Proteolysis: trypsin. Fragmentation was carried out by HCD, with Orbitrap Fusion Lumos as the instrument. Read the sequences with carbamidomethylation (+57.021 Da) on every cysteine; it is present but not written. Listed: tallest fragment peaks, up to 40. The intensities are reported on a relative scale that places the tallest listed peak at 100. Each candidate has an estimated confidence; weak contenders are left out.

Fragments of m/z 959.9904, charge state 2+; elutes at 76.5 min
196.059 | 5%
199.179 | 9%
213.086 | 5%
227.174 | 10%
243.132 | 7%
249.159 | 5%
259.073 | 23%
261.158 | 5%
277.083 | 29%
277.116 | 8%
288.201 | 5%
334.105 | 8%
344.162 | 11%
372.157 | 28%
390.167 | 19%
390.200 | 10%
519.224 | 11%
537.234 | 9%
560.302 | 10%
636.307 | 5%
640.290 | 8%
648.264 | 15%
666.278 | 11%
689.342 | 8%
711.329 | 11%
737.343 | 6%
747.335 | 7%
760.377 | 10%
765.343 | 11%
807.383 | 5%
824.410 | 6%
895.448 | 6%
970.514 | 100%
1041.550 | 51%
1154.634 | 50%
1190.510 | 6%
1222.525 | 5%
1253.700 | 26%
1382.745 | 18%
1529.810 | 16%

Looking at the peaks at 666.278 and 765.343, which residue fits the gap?
Measured gap 99.065 versus residue mass 99.068: a match to valine (V).

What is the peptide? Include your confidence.
1. EM[Oxidation]IFEVLAPLAENDAIK (confidence 0.99)

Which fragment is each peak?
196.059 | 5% unknown
199.179 | 9% unknown
213.086 | 5% b2-CH4SO
227.174 | 10% unknown
243.132 | 7% unknown
249.159 | 5% unknown
259.073 | 23% b2-H2O
261.158 | 5% int(IF)
277.083 | 29% b2
277.116 | 8% int(FE)
288.201 | 5% unknown
334.105 | 8% unknown
344.162 | 11% unknown
372.157 | 28% b3-H2O
390.167 | 19% b3
390.200 | 10% int(IFE)
519.224 | 11% b4-H2O
537.234 | 9% b4
560.302 | 10% y5
636.307 | 5% unknown
640.290 | 8% int(PLAEND)
648.264 | 15% b5-H2O
666.278 | 11% b5
689.342 | 8% y6
711.329 | 11% unknown
737.343 | 6% a6
747.335 | 7% b6-H2O
760.377 | 10% y7
765.343 | 11% b6
807.383 | 5% unknown
824.410 | 6% unknown
895.448 | 6% unknown
970.514 | 100% y9
1041.550 | 51% y10
1154.634 | 50% y11
1190.510 | 6% unknown
1222.525 | 5% unknown
1253.700 | 26% y12
1382.745 | 18% y13
1529.810 | 16% y14

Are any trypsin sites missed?
Missed cleavages: none.

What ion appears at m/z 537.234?
The peak at m/z 537.234 comes from b4, that is, the first 4 residues (EMIF), charge 1+.

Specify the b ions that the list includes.
b2, b3, b4, b5 and b6.

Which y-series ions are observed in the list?
y5, y6, y7, y9, y10, y11, y12, y13 and y14.